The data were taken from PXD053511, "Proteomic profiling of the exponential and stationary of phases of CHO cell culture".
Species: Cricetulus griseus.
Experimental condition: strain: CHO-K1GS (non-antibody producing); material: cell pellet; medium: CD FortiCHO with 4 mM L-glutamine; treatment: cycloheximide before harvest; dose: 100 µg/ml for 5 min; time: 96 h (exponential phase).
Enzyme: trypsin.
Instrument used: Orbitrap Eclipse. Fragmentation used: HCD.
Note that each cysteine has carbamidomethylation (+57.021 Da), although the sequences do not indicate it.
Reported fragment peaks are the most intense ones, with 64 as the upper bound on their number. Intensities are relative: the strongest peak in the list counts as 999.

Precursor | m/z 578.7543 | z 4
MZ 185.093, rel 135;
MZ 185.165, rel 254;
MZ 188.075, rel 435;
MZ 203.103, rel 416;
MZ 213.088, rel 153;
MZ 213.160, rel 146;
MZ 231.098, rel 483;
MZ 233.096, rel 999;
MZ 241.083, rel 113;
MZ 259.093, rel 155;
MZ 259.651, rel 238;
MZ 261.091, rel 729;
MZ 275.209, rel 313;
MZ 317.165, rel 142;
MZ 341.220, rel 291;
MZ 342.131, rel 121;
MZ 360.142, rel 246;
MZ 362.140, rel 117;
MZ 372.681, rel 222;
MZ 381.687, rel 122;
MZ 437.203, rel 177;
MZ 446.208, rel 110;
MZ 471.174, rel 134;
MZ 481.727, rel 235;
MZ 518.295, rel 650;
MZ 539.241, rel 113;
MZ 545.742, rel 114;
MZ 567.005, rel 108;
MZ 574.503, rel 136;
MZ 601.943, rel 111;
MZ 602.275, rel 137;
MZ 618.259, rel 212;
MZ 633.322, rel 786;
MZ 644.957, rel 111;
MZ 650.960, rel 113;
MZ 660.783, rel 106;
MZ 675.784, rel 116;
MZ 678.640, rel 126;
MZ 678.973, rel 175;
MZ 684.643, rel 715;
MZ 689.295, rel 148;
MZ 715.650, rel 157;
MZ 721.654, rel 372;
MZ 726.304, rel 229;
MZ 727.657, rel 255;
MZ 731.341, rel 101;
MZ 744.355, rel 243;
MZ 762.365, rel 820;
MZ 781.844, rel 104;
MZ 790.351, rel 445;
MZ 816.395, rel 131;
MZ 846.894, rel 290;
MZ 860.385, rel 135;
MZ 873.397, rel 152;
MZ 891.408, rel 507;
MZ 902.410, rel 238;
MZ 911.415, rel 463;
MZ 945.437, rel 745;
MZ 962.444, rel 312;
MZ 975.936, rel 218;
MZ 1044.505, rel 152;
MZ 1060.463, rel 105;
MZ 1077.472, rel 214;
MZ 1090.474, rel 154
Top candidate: METEEIKMNEDAEEDGGEKK, probability 99%
Mods: none; Molecular formula: C92H150N24O41S2; Theoretical neutral mass: 2310.9832 Da; Share of listed intensity explained: 72%; Protein: High-mobility group nucleosome binding domain 5 (Hmgn5, G3I1P6); Position in protein: 93-112; Order not fixed by the main ion series: N9-E10, G16-E18
Matched peaks:
275.209 y_2
518.295 y_5
259.651 y_5++
633.322 y_6
317.165 y_6++
762.365 y_7
381.687 y_7++
891.408 y_8
446.208 y_8++
962.444 y_9
481.727 y_9++
1077.472 y_10
539.241 y_10++
660.783 y_12++
726.304 y_13++
790.351 y_14++
846.894 y_15++
911.415 y_16++
975.936 y_17++
650.960 y_17+++
684.643 y_18+++
727.657 y_19+++
261.091 b_2
362.140 b_3
675.784 b_11++
744.355 y_7-H2O
372.681 y_7-H2O++
873.397 y_8-H2O
437.203 y_8-H2O++
781.844 y_14-NH3++
902.410 y_16-H2O++
233.096 a_2
574.503 precursor-NH3++++
203.103 internal ET-CO
213.088 internal ET-H2O
231.098 internal ET
241.083 internal EE-H2O
259.093 internal EE
342.131 internal ETE-H2O
360.142 internal ETE
Probably mixed in: IVEQDTMPPK/2 at m/z 579.30, with b_2 213.160, y_3 341.220, y_7 816.395, y_8 945.437, y_9 1044.505